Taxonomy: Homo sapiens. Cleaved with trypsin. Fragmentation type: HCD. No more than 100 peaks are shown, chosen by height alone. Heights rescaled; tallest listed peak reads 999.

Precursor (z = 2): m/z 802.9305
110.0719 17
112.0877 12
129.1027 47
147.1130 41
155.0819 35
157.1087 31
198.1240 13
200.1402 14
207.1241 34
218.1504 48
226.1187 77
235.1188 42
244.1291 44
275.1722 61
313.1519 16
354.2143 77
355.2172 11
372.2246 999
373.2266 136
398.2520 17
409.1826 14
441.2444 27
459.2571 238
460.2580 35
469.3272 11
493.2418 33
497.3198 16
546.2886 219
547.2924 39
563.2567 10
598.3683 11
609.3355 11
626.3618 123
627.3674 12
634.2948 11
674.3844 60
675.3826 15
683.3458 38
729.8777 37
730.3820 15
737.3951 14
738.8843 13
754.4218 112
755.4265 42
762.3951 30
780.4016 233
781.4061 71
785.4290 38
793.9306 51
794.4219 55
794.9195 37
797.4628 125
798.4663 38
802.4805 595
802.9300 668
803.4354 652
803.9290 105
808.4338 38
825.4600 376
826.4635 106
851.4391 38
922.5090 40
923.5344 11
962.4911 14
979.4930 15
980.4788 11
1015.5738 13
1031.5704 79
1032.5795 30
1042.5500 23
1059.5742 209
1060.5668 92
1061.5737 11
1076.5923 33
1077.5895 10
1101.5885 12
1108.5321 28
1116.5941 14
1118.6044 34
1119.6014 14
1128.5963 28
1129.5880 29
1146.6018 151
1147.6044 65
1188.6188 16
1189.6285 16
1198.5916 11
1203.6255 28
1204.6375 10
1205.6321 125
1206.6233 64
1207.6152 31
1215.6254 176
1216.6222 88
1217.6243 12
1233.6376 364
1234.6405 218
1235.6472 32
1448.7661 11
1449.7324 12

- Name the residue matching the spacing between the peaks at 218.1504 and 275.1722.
  Observed 57.0218, residue mass 57.0215, matched to glycine (G).

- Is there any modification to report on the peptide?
  No, there is none to report.

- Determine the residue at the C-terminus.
  Residue: lysine (K).

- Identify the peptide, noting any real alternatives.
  {"RLQVEQAPHSSPGAK": "almost certain, 99%"}

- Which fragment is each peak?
  - y4, 372.2246
- p 2+, 802.9300
- p 2+ iso1, 803.4354
- b7, 825.4600
- b11, 1233.6376
- y5, 459.2571
- y8, 780.4016
- y6, 546.2886
- b11 iso1, 1234.6405
- b9, 1059.5742
- b11-H2O, 1215.6254
- b10, 1146.6018
- y4 iso1, 373.2266
- a7, 797.4628
- b5, 626.3618
- b6, 754.4218
- b7 iso1, 826.4635
- b11-H2O iso1, 1216.6222
- a9, 1031.5704
- internal PGA, 226.1187
- y4-H2O, 354.2143
- y8 iso1, 781.4061
- b10 iso1, 1147.6044
- y3, 275.1722
- p-NH3 2+, 794.4219
- p-H2O 2+, 793.9306
- y2, 218.1504
- y1-H2O, 129.1027
- b6 iso1, 755.4265
- internal PH, 235.1188
- y1, 147.1130
- b8, 922.5090
- y6 iso1, 547.2924
- y7, 683.3458
- a7 iso1, 798.4663
- y9, 851.4391
- b7-NH3, 808.4338
- p-NH3 2+ iso1, 794.9195
- b14 2+, 729.8777
- internal PG, 155.0819
- y5 iso1, 460.2580
- internal PH-CO, 207.1241
- a10, 1118.6044
- b11 iso2, 1235.6472
- y8-H2O, 762.3951
- a9 iso1, 1032.5795
- y11, 1108.5321
- b10-H2O, 1128.5963
- y5-H2O, 441.2444
- b9-NH3, 1042.5500
- Imm-H, 110.0719
- b3, 398.2520
- b4, 497.3198
- internal SPGA, 313.1519
- y10, 979.4930
- b14 2+ iso1, 730.3820
- b6-NH3, 737.3951
- internal PHSS, 409.1826
- a10 iso1, 1119.6014
- y2-H2O, 200.1402
- b11-H2O iso2, 1217.6243
- Imm-R-NH3, 112.0877
- b5 iso1, 627.3674
- a5, 598.3683
- b5-NH3, 609.3355
- y4-H2O iso1, 355.2172
- a4, 469.3272
- internal PHSSPG, 563.2567

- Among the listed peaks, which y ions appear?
  y1, y2, y3, y4, y5, y6, y7, y8, y9, y10 and y11.

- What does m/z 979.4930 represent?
  That peak, m/z 979.4930, is y10: the last 10 residues (QAPHSSPGAK), charge 1+.

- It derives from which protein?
  Guanosine-3',5'-bis(diphosphate) 3'-pyrophosphohydrolase MESH1 (HDDC3, Q8N4P3), residues 102 to 116.

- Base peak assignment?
  Peak at m/z 372.2246, assigned y4: the last 4 residues (PGAK), charge 1+.